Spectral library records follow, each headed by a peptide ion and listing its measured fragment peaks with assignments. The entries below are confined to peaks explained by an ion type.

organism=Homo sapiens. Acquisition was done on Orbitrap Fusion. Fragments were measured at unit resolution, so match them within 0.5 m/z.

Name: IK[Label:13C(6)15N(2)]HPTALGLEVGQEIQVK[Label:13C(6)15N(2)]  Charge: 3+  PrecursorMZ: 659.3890
254.18 -> 21 (y2), 364.15 -> 28 (y3-H2O), 369.21 -> 15 (b3-H2O), 382.18 -> 29 (y3), 387.33 -> 15 (b3), 470.38 -> 22 (b9 2+),
495.26 -> 27 (y4), 534.66 -> 18 (b10 2+), 624.38 -> 35 (y5), 656.38 -> 20 (b6), 741.42 -> 16 (b14 2+ or a7), 808.52 -> 26 (b8-H2O),
809.40 -> 100 (y7), 810.36 -> 46 (y7 M+1), 826.48 -> 41 (b8), 827.52 -> 21 (b8 M+1), 908.45 -> 43 (y8), 909.41 -> 17 (y8 M+1),
939.45 -> 21 (b9), 1037.52 -> 19 (y9), 1068.56 -> 52 (b10), 1069.58 -> 28 (b10 M+1)
Conf.: confident

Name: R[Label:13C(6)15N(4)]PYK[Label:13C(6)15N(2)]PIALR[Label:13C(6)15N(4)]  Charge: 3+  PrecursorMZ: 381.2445
136.07 -> 35 (imm Y), 167.12 -> 37 (y1-H2O), 185.12 -> 100 (y1), 246.14 -> 28 (b2-H2O), 264.11 -> 41 (b2), 280.17 -> 22 (y2-H2O),
282.19 -> 21 (b4 2+ or b7 3+), 290.14 -> 13 (y5 2+), 298.22 -> 14 (y2), 330.73 -> 19 (b5 2+), 351.16 -> 14 (y3-H2O), 369.22 -> 91 (y3),
370.22 -> 17 (y3 M+1), 399.22 -> 24 (a3), 409.22 -> 21 (b3-H2O), 427.19 -> 36 (b3), 428.17 -> 8 (b3 M+1), 482.28 -> 79 (y4),
483.28 -> 16 (y4 M+1), 545.27 -> 32 (b4-H2O), 563.25 -> 44 (b4), 564.31 -> 7 (b4 M+1), 579.39 -> 70 (y5), 580.38 -> 20 (y5 M+1)
Conf.: confident

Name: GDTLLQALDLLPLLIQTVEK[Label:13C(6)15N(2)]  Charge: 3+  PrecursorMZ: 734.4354
256.04 -> 13 (b3-H2O), 274.05 -> 20 (b3), 284.12 -> 10 (y2), 369.18 -> 16 (b4-H2O), 383.21 -> 10 (y3), 387.22 -> 13 (b4),
482.22 -> 9 (b5-H2O), 484.28 -> 18 (y4), 500.28 -> 13 (b5), 524.99 -> 41 (y9 2+), 594.27 -> 8 (y5-H2O), 595.27 -> 11 (y5-NH3),
612.33 -> 24 (y5), 613.35 -> 10 (y5 M+1), 725.40 -> 40 (y6), 726.37 -> 18 (y6 M+1), 812.42 -> 8 (b8), 838.50 -> 51 (y7),
839.46 -> 24 (y7 M+1), 909.39 -> 8 (b9-H2O), 927.37 -> 14 (b9), 928.40 -> 11 (b9 M+1), 951.52 -> 21 (y8), 952.51 -> 10 (y8 M+1),
1040.51 -> 13 (b10), 1041.45 -> 10 (b10 M+1), 1048.57 -> 100 (y9), 1049.57 -> 65 (y9 M+1)
Conf.: confident

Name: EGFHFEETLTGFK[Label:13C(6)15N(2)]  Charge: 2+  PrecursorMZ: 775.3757
137.12 -> 69 (y1-H2O), 155.10 -> 54 (y1), 169.06 -> 14 (b2-H2O), 187.03 -> 19 (b2), 302.18 -> 32 (y2), 359.13 -> 43 (y3),
443.18 -> 30 (a4 or y4-NH3), 453.16 -> 33 (b4-H2O), 460.22 -> 54 (y4), 471.18 -> 33 (b4), 573.28 -> 18 (y5), 590.24 -> 24 (a5),
600.14 -> 18 (b5-H2O), 608.92 -> 92 (y10 2+), 618.19 -> 16 (b5), 674.36 -> 22 (y6), 747.25 -> 16 (b6), 766.26 -> 40 (precursor-H2O 2+),
803.40 -> 23 (y7), 858.31 -> 20 (b7-H2O), 876.30 -> 16 (b7), 915.43 -> 19 (y8-NH3), 932.43 -> 55 (y8), 933.41 -> 28 (y8 M+1),
959.38 -> 26 (b8-H2O), 960.36 -> 18 (b8-H2O M+1), 977.24 -> 22 (b8), 1062.52 -> 13 (y9-NH3), 1079.49 -> 100 (y9), 1080.47 -> 59 (y9 M+1),
1216.56 -> 17 (y10)
Conf.: confident